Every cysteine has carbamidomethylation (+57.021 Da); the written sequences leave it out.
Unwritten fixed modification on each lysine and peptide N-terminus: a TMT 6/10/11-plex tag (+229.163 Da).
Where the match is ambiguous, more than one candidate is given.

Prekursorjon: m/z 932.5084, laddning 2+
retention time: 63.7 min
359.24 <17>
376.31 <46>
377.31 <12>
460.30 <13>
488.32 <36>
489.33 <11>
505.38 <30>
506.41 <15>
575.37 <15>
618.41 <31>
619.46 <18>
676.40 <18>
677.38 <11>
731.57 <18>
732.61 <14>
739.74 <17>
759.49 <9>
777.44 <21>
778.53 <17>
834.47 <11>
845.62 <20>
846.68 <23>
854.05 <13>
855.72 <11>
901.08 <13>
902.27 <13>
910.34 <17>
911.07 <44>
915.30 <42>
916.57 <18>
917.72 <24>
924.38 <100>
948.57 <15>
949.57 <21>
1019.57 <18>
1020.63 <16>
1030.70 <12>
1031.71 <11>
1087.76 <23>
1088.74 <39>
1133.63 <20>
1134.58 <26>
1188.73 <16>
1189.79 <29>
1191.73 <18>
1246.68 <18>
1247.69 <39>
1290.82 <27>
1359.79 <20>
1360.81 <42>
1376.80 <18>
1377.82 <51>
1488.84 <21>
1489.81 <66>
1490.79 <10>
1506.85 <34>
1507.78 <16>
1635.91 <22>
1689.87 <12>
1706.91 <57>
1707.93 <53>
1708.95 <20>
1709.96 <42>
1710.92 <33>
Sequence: EESTTGNANLLEK
Assignment confidence: 99%
Elemental formula: C73[13C]8H136N18[15N]2O29; Explained intensity: 38%; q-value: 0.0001; Source protein: Nucleolar protein 8 (NOL8, Q76FK4); Residues: 107-119; Taxon: Homo sapiens; Neutral mass: 1863.002 Da
Peak labels: 376.31 [y(1)], 505.38 [y(2)], 618.41 [y(3)], 731.57 [y(4)], 845.62 [y(5)], 916.57 [y(6)], 1030.70 [y(7)], 1087.76 [y(8)], 1188.73 [y(9)], 1376.80 [y(11)], 359.24 [b(1)], 488.32 [b(2)], 575.37 [b(3)], 676.40 [b(4)], 777.44 [b(5)], 834.47 [b(6)], 948.57 [b(7)], 1019.57 [b(8)], 1133.63 [b(9)], 1246.68 [b(10)], 1359.79 [b(11)], 1488.84 [b(12)], 759.49 [b(5)-H2O], 460.30 [a(2)], 924.38 [parent-NH3^2+], 377.31 [y(1) isotope], 489.33 [b(2) isotope]

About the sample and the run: The sample is from Homo sapiens. Experimental condition: run type: fraction series; strain: Jurkat; material: cells; health: T-cell acute lymphoblastic leukemia cell line; time: 4 hours; tmt channels: vehicle (DMSO) x3, ALV1 1 µM, ALV2 1 µM; fraction: 12. The protein sample was treated with trypsin for digestion. Fragment spectra were generated by CID and measured on Orbitrap Fusion Lumos. MS2 resolution: low (0.5 m/z tolerance).